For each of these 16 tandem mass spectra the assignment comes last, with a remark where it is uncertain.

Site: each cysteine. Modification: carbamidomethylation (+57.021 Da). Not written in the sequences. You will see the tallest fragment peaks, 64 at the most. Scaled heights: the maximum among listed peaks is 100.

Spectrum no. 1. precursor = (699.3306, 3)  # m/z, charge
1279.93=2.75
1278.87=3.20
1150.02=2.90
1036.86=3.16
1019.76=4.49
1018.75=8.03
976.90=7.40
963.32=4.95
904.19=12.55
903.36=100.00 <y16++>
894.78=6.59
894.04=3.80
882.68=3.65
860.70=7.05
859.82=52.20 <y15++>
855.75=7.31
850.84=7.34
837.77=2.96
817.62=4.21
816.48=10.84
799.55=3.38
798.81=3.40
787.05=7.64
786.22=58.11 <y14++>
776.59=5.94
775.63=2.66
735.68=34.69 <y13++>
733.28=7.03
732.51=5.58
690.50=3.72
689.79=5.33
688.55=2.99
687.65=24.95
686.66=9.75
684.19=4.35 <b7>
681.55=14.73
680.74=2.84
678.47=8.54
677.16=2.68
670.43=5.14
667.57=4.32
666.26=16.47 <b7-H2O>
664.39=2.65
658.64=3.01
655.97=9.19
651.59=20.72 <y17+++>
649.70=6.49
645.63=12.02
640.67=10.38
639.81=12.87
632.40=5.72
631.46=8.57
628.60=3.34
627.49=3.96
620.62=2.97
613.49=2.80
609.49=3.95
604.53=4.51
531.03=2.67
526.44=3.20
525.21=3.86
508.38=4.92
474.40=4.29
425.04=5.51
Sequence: SGFSFTGDTFIHEDGTHLK
Estimated confidence: 0.98
Also possible: nothing close
Calculated mass: 2094.9647 Da | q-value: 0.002

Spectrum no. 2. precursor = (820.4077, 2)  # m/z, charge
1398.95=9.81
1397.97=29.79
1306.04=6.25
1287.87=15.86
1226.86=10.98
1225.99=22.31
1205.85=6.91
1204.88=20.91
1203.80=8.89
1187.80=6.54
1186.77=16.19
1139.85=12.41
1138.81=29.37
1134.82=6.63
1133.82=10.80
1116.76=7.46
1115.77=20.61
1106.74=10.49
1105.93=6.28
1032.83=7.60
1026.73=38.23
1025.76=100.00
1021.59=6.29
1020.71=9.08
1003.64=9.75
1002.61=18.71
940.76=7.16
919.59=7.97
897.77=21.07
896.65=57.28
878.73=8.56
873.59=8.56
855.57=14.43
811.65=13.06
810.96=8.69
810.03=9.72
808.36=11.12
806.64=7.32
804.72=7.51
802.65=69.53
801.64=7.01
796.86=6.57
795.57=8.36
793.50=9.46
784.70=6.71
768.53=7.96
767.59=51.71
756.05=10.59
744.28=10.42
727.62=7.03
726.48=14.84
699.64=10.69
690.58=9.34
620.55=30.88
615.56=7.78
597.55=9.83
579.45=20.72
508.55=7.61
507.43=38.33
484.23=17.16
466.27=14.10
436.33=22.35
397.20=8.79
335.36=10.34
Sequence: unassigned

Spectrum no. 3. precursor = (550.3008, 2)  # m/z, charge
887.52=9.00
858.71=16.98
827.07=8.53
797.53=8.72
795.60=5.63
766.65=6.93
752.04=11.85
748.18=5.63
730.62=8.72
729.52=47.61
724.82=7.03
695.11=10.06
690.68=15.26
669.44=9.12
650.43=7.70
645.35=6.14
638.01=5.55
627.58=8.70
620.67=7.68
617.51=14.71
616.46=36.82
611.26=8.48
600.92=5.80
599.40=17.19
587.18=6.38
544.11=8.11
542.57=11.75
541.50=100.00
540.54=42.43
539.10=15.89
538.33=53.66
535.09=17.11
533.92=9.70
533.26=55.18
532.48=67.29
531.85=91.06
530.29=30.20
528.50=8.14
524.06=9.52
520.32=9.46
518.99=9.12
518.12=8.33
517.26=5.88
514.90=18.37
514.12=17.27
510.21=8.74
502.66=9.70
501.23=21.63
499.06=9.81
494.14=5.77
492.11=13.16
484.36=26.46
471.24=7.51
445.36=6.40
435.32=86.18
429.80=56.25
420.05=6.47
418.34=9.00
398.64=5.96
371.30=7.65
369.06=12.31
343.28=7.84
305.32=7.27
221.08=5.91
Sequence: unassigned

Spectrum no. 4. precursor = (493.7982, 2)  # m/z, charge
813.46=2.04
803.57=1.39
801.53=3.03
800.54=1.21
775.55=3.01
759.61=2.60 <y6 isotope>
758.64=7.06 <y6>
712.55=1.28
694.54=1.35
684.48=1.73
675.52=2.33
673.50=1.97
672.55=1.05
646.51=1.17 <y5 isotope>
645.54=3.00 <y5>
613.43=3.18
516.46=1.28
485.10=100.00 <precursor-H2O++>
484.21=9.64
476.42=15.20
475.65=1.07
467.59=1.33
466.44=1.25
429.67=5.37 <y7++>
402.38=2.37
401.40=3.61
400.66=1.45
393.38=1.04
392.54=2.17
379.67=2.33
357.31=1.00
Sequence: EVLEQLKK
Estimated confidence: 0.80
Also possible: nothing close

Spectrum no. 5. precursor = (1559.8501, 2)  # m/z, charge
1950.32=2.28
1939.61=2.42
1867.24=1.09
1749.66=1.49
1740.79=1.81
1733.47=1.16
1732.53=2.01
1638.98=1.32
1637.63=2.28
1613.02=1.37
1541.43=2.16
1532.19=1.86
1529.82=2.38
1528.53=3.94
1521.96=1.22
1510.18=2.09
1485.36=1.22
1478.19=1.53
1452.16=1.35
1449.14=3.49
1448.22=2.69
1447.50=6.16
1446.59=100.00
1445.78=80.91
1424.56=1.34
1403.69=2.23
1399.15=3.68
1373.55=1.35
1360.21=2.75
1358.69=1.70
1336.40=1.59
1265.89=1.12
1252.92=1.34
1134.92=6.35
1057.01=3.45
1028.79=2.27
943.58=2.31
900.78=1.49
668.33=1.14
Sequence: no reliable match

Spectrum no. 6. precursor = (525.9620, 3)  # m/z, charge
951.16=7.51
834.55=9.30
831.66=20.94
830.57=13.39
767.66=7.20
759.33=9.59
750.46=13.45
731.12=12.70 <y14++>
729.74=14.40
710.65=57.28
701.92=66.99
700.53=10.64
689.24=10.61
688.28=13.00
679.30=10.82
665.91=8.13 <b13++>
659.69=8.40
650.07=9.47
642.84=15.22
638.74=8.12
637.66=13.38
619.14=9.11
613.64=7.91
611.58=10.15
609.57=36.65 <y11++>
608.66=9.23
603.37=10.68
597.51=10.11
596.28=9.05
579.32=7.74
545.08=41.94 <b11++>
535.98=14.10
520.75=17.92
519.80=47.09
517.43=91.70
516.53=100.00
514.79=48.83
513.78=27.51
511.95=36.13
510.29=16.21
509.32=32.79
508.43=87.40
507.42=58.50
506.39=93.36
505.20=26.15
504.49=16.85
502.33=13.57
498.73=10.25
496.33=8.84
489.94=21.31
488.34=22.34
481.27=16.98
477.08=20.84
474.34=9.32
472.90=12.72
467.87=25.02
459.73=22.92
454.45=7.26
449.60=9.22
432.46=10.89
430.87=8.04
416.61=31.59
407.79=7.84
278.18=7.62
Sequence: DGEGTSKLVTTIKAR
Estimated confidence: 0.55
Also possible: nothing close

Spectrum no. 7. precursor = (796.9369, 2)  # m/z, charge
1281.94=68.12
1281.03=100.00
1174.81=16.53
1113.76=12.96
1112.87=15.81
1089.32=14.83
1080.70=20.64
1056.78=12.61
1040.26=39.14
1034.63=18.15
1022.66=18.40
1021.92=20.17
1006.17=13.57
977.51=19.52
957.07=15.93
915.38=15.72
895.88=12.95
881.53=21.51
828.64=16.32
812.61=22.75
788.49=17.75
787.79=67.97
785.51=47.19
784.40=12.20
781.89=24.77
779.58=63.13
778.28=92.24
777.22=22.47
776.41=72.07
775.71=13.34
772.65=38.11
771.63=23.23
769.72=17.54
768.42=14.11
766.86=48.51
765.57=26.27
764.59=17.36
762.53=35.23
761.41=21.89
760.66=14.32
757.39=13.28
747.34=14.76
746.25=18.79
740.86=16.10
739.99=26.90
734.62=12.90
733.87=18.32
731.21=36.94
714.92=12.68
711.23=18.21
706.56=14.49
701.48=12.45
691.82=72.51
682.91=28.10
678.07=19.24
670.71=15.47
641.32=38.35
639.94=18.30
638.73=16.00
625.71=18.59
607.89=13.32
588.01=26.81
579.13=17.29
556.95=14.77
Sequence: no peptide assigned

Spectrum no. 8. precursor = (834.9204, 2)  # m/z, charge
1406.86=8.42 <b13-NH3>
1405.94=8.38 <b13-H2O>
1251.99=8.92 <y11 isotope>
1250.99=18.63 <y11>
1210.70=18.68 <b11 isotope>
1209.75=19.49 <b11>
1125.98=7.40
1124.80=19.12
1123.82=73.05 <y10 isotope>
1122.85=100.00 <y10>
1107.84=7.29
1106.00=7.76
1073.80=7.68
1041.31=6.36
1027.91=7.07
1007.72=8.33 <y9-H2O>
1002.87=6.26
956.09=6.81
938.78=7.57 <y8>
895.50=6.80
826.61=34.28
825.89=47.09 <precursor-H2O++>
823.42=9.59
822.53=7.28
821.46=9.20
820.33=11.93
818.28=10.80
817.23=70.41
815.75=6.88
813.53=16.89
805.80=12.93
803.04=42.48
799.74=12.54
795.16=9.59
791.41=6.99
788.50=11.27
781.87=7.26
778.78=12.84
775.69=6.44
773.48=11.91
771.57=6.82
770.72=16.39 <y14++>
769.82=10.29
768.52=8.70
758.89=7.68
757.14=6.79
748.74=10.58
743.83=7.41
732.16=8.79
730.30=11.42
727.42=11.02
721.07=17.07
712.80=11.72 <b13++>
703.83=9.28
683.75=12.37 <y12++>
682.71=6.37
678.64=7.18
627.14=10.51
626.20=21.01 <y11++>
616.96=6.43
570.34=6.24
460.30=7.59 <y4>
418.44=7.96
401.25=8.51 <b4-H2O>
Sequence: (ac)-SSSDKPSSIYDITVK
Estimated confidence: 0.65
Also possible: nothing close

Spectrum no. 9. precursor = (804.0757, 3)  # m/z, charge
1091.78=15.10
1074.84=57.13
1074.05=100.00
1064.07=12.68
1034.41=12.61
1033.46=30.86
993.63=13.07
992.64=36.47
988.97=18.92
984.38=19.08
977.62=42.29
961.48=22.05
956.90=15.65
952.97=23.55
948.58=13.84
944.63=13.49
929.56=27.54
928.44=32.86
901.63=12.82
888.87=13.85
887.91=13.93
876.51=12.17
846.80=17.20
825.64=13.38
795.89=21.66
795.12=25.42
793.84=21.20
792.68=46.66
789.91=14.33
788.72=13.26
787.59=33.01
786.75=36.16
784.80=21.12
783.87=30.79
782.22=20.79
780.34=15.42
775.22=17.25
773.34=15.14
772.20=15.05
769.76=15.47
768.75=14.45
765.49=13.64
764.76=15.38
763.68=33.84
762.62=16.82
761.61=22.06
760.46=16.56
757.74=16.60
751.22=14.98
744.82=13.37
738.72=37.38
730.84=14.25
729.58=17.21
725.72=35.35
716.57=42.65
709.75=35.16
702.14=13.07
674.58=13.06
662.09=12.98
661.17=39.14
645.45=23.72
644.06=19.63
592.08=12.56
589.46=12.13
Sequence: no peptide assigned

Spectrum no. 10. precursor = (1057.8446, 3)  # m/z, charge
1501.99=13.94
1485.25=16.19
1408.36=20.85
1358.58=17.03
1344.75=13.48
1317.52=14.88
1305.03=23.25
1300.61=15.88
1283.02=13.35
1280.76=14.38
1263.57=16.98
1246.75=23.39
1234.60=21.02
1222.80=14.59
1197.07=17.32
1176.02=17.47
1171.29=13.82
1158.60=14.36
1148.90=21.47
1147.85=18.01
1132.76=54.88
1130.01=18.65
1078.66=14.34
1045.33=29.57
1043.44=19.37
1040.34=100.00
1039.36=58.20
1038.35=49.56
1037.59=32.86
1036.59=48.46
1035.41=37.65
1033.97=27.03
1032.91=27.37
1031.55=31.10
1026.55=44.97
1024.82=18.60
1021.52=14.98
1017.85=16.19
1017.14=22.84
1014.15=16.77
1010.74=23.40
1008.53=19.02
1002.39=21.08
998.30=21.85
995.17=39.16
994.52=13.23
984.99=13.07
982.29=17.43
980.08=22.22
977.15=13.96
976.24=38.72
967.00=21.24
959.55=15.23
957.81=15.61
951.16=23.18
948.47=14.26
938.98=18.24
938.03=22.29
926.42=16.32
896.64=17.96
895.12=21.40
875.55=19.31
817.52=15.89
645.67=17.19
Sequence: not identified

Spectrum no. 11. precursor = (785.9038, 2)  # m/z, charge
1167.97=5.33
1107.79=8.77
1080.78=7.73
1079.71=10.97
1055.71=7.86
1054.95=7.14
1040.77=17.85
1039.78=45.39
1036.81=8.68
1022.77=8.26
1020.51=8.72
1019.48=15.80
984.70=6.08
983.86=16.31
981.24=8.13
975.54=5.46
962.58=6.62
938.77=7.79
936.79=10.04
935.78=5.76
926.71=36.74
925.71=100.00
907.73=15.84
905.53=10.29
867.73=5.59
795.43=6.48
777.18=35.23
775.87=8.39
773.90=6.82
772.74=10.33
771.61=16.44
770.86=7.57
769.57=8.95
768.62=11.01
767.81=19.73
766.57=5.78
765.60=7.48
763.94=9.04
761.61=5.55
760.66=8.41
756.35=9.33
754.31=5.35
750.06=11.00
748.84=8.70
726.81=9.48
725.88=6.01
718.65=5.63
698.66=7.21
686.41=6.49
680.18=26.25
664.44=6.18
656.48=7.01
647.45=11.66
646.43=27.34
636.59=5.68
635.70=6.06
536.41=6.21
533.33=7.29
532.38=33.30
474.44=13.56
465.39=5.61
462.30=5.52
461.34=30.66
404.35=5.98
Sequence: unknown

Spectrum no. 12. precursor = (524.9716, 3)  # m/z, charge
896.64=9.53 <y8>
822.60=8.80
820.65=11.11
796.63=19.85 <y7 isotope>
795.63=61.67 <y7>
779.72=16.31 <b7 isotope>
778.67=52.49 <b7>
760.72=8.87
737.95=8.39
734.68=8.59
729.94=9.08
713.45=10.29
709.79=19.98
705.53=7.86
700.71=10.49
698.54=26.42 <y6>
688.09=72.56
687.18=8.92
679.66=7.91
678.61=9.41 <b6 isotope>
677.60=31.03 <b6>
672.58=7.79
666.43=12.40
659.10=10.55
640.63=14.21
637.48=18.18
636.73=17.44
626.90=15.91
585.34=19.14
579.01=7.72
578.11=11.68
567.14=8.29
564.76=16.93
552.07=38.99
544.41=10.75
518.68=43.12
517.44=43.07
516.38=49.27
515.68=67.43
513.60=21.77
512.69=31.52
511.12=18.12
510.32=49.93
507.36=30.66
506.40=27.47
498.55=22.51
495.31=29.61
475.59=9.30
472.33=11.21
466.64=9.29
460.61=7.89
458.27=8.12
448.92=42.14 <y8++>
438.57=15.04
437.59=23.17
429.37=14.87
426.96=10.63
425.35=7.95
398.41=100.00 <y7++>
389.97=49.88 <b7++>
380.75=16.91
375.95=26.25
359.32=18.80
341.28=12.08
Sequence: THIVLITPPPIDEK
Estimated confidence: 0.30
Also possible: nothing close

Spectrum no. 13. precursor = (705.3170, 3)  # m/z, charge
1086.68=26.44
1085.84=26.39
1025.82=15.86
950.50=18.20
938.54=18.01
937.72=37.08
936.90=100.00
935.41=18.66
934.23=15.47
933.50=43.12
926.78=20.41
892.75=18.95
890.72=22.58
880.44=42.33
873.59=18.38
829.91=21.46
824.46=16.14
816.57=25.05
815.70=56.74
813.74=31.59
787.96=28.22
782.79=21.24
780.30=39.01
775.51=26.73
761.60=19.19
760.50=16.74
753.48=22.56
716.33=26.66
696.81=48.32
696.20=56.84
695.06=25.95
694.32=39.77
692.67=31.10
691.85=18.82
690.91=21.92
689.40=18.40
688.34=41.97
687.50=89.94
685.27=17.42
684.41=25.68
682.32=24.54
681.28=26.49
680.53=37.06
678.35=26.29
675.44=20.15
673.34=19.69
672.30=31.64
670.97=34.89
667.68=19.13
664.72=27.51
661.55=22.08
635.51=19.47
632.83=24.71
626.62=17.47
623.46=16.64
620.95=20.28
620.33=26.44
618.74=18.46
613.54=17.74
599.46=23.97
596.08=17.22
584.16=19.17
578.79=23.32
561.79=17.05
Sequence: not identified

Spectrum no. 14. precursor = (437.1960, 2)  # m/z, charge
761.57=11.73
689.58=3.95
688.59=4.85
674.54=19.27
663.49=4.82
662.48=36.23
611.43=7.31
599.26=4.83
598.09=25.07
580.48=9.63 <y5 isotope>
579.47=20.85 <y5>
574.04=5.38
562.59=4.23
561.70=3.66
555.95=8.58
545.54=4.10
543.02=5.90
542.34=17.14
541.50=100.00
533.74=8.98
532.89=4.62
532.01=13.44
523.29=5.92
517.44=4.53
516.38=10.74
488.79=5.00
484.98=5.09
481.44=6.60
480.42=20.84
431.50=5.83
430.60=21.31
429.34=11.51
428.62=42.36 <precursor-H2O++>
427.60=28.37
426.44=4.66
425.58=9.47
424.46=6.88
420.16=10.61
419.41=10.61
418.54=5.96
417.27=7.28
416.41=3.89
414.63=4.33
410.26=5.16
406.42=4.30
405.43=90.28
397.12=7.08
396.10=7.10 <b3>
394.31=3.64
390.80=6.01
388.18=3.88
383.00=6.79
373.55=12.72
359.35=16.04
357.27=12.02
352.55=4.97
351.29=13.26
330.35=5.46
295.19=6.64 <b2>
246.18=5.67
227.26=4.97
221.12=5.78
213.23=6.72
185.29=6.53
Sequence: M(ox)FTSPM(ox)K
Estimated confidence: 0.25
Also possible: nothing close

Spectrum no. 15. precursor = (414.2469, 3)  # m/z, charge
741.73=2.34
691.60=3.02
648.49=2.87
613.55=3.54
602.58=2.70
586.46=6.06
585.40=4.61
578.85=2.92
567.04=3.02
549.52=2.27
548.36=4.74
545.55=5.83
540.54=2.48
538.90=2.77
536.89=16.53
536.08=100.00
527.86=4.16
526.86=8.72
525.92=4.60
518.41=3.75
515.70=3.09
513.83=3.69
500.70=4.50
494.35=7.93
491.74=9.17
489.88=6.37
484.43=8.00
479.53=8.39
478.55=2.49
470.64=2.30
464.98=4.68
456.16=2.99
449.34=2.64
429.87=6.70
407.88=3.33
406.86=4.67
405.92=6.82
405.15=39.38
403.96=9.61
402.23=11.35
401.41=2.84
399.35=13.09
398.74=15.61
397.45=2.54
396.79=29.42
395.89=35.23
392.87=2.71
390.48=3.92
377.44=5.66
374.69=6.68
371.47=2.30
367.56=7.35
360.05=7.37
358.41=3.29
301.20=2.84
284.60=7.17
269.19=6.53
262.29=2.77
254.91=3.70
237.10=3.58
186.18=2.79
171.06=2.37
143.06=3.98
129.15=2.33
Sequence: none found

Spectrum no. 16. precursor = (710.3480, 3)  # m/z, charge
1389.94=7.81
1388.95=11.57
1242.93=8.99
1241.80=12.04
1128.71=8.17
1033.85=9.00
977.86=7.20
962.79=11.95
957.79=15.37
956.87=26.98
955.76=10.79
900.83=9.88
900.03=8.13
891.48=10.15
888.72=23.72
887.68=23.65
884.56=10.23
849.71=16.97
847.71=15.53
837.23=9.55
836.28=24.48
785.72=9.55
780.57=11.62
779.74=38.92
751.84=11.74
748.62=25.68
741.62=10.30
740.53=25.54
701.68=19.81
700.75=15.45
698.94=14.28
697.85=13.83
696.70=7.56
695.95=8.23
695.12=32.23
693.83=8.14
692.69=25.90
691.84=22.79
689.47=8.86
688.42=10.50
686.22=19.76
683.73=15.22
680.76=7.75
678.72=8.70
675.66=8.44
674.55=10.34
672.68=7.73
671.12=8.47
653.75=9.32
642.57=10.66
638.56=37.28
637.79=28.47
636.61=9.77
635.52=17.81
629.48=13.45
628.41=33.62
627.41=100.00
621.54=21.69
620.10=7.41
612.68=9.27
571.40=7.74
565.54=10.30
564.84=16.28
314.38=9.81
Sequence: unassigned

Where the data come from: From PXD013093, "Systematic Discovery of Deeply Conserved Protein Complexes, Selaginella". The sample comes from Selaginella moellendorffii. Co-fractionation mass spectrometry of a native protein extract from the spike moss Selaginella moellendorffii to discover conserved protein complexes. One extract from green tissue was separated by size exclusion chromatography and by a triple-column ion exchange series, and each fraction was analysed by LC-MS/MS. Native extract in Tris/NaCl/NP40 buffer; SEC or triple-column ion exchange (PolyWax, PolyWax, PolyCAT) HPLC fractionation; SP3 or ultrafiltration buffer exchange, reduction/alkylation, trypsin digest, C18 desalting; 75 min data-dependent LC-MS/MS on Orbitrap Fusion/Lumos. Protein digestion was performed with trypsin. For these measurements the instrument was Orbitrap Fusion Lumos. Fragment m/z values are accurate only to about 0.5.